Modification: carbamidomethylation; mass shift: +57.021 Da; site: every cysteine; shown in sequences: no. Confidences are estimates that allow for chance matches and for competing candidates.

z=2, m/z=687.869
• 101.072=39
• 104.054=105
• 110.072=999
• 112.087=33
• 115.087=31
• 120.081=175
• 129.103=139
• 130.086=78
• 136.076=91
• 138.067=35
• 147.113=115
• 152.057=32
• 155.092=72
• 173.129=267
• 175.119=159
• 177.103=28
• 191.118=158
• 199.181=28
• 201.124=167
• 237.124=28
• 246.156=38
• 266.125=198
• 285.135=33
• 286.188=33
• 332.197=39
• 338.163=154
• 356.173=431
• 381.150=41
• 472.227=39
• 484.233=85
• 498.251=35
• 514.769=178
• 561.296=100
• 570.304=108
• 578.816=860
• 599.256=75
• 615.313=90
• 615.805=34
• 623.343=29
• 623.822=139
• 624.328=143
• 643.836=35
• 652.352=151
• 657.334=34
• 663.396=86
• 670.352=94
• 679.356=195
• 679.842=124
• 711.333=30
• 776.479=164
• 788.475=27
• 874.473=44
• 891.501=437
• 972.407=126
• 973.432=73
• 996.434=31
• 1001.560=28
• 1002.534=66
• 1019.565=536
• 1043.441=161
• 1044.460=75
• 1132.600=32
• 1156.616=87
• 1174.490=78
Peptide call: AFHQDLNFVRK - firm, 99%
Modified residues: none
Species: Homo sapiens
Precursor neutral mass: 1373.723 Da
Peak labels: 110.072 -> imm(H); 578.816 -> y(9)^2+; 1019.565 -> y(8); 891.501 -> y(7); 356.173 -> b(3); 266.125 -> internal HQ; 679.356 -> precursor-NH3^2+; 120.081 -> imm(F); 776.479 -> y(6); 191.118 -> a(2); 338.163 -> b(3)-H2O; 652.352 -> y(10)^2+; 129.103 -> y(1)-H2O; 147.113 -> y(1); 570.304 -> y(9)-NH3^2+; 1156.616 -> y(9); 663.396 -> y(5); 484.233 -> b(4); 130.086 -> y(1)-NH3; 599.256 -> b(5); 1002.534 -> y(8)-NH3; 874.473 -> y(7)-NH3; 381.150 -> internal HQD; 332.197 -> y(5)^2+; 101.072 -> imm(Q); 643.836 -> y(10)-NH3^2+; 285.135 -> internal FH; 286.188 -> y(2)-NH3; 112.087 -> imm(R-NH3); 1001.560 -> y(8)-H2O

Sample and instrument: Source organism: Homo sapiens. Conditions of this sample: material: cells; extract: HLA class I bound peptides (immunoprecipitation); fraction: SCX fraction 3. Fragmentation: HCD.